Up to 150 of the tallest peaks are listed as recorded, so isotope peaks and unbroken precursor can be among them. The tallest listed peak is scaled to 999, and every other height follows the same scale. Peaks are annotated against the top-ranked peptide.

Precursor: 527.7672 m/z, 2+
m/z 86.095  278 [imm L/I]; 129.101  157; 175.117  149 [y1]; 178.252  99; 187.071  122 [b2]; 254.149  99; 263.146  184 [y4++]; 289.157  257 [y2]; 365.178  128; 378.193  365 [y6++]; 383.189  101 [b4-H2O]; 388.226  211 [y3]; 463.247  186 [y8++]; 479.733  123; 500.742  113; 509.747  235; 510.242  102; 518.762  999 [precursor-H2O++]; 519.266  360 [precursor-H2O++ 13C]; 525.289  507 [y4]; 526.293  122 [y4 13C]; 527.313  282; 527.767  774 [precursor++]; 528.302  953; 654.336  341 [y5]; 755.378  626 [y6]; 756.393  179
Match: EGITEHVNR 0.99
Modified residues: none; Intensity explained: 69%; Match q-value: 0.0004; Neutral mass: 1053.520 Da

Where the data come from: Yeast (Saccharomyces cerevisiae) strains expressing HA-tagged Tom40 or a Tom40-18 variant were compared with a pdr5-deletion strain carrying the empty p426-ADH vector, four replicates each. The design likely probes proteins associated with the mitochondrial outer membrane translocase Tom40. Recorded for this sample: organism: Saccharomyces cerevisiae. The proteins had been digested by trypsin. Precursor fragmentation: HCD.